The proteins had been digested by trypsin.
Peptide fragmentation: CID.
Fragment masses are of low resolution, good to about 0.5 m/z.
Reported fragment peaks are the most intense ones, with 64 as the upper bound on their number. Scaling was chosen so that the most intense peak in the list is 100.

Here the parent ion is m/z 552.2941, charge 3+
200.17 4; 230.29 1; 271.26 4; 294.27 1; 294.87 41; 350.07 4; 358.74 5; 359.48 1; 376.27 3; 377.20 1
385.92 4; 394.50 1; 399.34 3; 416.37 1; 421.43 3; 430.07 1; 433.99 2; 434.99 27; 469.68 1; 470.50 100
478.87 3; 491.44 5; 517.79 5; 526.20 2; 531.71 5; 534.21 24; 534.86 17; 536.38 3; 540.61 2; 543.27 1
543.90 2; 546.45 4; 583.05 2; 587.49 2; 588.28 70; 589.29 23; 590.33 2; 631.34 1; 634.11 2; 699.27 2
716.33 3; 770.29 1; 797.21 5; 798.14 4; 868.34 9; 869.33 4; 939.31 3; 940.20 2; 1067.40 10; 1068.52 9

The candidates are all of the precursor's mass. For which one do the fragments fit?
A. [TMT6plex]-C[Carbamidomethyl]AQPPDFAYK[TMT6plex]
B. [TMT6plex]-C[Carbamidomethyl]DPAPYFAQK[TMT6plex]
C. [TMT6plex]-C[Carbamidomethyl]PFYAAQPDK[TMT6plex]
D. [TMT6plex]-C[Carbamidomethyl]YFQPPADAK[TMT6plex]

[TMT6plex]-C[Carbamidomethyl]PFYAAQPDK[TMT6plex], labeled C.

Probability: 0.99
Peak identities: y1 at 376.27 | y3 at 588.28 | y3²⁺ at 294.87 | y4 at 716.33 | y4²⁺ at 358.74 | b4 at 797.21 | b5 at 868.34 | b5²⁺ at 434.99 | b6 at 939.31 | b6²⁺ at 470.50 | b7 at 1067.40 | b7²⁺ at 534.21 | y4-NH3 at 699.27 | precursor-H2O³⁺ at 546.45 | y1 isotope at 377.20 | y3 isotope at 589.29 | b5 isotope at 869.33 | b6 isotope at 940.20